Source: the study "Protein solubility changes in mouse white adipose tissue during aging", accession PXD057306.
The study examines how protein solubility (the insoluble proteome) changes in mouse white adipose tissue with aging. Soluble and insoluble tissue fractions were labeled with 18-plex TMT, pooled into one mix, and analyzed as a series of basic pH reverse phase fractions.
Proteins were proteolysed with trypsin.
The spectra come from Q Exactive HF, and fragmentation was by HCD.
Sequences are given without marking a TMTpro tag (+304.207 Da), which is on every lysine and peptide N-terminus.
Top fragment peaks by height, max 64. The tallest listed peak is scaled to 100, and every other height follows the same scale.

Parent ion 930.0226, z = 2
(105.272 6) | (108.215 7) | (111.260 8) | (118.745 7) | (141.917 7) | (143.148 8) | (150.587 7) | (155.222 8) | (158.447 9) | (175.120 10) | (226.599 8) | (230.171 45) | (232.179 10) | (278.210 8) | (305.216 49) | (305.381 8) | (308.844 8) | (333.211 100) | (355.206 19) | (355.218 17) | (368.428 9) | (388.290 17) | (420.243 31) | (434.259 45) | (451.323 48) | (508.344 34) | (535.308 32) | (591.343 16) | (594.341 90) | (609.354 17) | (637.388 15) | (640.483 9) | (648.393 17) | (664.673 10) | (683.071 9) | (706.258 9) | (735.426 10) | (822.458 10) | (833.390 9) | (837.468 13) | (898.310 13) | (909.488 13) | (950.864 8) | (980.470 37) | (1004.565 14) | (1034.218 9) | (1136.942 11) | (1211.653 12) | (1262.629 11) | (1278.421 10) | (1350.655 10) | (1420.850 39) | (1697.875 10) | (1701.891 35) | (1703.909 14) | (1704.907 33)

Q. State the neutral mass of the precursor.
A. 1858.031 Da. Working: subtract the proton mass 1.00728 from the m/z, then multiply by 2.

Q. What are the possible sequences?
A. ETLSSSLEEQK
P(correct): 99%

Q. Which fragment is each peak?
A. 305.216 whole tag, 451.323 y1, 434.259 b1, 535.308 b2, 648.393 b3, 1004.565 b7-H2O, 909.488 b6, 837.468 y4, 1211.653 y8, 822.458 b5, 735.426 b4

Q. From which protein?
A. Thyroid hormone receptor interactor 11 (Trip11, B2RY51), residues 791 to 801.

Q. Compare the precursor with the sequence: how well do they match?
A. Compared with the calculated m/z (930.0163), the error amounts to +6.8 ppm.

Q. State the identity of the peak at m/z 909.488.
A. The identity of the m/z 909.488 peak is b6: the first 6 residues (ETLSSS), charge 1+.